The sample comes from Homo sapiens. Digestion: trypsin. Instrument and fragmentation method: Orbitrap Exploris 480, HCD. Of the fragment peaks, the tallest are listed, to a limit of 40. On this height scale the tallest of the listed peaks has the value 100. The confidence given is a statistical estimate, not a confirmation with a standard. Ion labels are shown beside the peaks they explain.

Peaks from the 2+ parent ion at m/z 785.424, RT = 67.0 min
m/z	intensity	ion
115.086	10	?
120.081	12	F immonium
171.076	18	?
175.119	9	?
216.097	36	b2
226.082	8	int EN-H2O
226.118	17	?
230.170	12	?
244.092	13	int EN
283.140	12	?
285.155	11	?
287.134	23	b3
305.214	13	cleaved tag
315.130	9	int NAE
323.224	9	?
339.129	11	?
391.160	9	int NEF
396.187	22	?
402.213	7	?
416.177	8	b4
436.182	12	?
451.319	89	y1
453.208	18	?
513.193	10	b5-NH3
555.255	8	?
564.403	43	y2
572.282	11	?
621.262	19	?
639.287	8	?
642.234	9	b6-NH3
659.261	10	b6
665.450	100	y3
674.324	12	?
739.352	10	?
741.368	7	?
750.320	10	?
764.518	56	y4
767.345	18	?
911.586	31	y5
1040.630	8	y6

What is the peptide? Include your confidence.
1. TNAENEFVTIK[TMTpro]	0.99

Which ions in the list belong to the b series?
b2, b3, b4 and b6.

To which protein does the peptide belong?
Keratin, type II cytoskeletal 1 (KRT1, P04264), residues 278 to 288.

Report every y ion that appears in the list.
y1, y2, y3, y4, y5 and y6.